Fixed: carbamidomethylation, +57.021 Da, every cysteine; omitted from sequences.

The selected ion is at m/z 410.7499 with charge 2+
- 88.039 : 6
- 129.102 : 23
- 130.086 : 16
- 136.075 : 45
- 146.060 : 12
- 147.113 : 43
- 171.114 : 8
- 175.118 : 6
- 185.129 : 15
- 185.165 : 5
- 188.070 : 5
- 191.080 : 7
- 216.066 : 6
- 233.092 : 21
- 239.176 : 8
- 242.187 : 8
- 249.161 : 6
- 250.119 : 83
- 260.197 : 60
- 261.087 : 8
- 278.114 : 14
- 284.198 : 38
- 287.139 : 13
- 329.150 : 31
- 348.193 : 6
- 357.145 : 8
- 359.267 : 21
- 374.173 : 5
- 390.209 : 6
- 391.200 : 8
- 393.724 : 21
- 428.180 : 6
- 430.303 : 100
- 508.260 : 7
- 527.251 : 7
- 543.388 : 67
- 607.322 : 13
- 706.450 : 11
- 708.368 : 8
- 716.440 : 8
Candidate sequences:
1. NYIAVIK, high, 99%
Formula: C39H65N9O10
Backbone bonds with an ion: 6 of 6
Species: Ferrimicrobium acidiphilum
Cleavage: one end was not made by the enzyme
Residues whose order the peaks leave open: none
Ions assigned: 147.113 -> y_1, 260.197 -> y_2, 359.267 -> y_3, 430.303 -> y_4, 543.388 -> y_5, 706.450 -> y_6, 278.114 -> b_2, 391.200 -> b_3, 129.102 -> y_1-H2O, 130.086 -> y_1-NH3, 242.187 -> y_2-H2O, 261.087 -> b_2-NH3, 374.173 -> b_3-NH3, 250.119 -> a_2, 171.114 -> int AV, 185.129 -> int IA, 284.198 -> int IAV, 348.193 -> int YIA, 136.075 -> immonium Y

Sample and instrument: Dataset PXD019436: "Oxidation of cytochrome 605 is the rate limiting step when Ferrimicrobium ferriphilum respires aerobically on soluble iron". The sample comes from Ferrimicrobium acidiphilum DSM 19497. Conditions of this sample: strain: DSM 19497; material: cells. Protease used: trypsin. Spectra were recorded on Orbitrap Fusion using HCD fragmentation.